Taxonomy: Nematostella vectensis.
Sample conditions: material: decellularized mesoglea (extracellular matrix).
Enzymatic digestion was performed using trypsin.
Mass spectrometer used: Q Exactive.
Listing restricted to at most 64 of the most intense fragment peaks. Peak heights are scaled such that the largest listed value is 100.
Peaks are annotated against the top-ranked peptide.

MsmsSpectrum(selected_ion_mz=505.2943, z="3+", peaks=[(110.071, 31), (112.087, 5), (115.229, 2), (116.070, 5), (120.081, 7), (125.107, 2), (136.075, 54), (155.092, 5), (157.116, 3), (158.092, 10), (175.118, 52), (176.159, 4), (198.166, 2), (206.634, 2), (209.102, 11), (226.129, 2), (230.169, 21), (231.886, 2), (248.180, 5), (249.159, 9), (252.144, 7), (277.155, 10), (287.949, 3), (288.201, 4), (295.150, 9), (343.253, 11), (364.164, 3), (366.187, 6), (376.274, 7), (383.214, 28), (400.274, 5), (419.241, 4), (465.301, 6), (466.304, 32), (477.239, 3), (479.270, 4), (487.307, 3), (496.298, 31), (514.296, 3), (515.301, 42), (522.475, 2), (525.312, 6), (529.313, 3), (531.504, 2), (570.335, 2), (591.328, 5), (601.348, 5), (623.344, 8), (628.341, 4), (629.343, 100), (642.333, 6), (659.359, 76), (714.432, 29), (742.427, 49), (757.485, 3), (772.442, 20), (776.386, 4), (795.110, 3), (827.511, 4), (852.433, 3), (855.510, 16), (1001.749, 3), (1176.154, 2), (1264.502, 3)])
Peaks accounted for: {"y1 +R": 175.118, "y3 +AH": 383.214, "y4 +L": 496.298, "y5 +Y": 659.359, "y6 +L": 772.442, "b1 +[TMT6plex]-I": 343.253, "b2 +G": 400.274, "b3 +D": 515.301, "b4 +N": 629.343, "b5 +L": 742.427, "b6 +L": 855.510, "y1-NH3": 158.092, "y2-NH3": 295.150, "y3-NH3": 366.187, "y4-NH3": 479.270, "y5-NH3": 642.333, "a3": 487.307, "a4": 601.348, "a5": 714.432, "a6": 827.511, "internal AH": 209.102, "internal LY-CO": 249.159, "internal LY": 277.155, "imm. H": 110.071, "imm. R-NH3": 112.087, "imm. Y": 136.075, "whole tag": 230.169}
Putative IDs:
1. [TMT6plex]-IGDNLLYLAHR (confidence 99%)
Modified residues: a TMT 6/10/11-plex tag on the N-terminus | Formula: C66[13C]4H113N18[15N]O18 | Theoretical neutral mass: 1512.8616 Da | Intensity explained: 80% | Cleavages seen: 9 of 10 | Species: Nematostella vectensis | Observed mass: 1512.861 Da | Order taken from the database: A9-H10